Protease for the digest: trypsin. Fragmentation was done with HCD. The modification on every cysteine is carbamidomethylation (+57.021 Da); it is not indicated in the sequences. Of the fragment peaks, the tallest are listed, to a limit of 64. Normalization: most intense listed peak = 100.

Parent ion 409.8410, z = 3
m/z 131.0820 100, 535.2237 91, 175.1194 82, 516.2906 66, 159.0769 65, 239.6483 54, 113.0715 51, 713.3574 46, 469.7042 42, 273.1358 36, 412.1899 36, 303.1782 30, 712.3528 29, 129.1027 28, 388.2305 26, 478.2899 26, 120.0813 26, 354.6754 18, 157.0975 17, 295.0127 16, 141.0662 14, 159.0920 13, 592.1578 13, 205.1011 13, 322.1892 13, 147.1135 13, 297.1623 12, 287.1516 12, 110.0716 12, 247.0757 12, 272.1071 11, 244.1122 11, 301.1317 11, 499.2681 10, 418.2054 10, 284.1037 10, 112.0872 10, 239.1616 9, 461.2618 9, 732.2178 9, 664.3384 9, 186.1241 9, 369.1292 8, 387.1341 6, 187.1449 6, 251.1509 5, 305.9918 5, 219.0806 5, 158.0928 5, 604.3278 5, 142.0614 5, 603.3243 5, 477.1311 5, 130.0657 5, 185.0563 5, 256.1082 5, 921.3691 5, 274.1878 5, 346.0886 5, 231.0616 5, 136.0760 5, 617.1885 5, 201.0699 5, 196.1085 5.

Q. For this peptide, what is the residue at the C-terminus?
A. R, that is, arginine.

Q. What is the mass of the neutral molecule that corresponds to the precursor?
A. 1226.501 Da, where the mass equals 3 times (m/z − 1.00728).

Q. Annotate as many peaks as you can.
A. 175.1194 [y1], 478.2899 [y3], 239.6483 [y3²⁺], 297.1623 [y4²⁺], 354.6754 [y5²⁺], 412.1899 [y6²⁺], 469.7042 [y7²⁺], 535.2237 [y8²⁺], 159.0769 [b2], 158.0928 [y1-NH3], 461.2618 [y3-NH3], 921.3691 [y7-NH3], 141.0662 [b2-H2O], 272.1071 [b3-H2O], 387.1341 [b4-H2O], 617.1885 [b6-H2O], 732.2178 [b7-H2O], 131.0820 [a2], 219.0806 [MD-CO internal], 231.0616 [DD internal], 247.0757 [MD internal], 346.0886 [DDD internal], 477.1311 [MDDD internal], 112.0872 [imm. R-NH3], 120.0813 [imm. F]

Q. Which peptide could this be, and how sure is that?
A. GTMDDDDFRR
Probability: 99%

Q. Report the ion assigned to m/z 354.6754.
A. The identity of the m/z 354.6754 peak is y5²⁺: the last 5 residues (DDFRR), charge 2+.

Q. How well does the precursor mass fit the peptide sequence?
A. The calculated m/z is 409.8401, so the error is +2.1 ppm.

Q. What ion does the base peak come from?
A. m/z 131.0820 is assigned as a2, that is, the first 2 residues (GT), charge 1+, minus CO.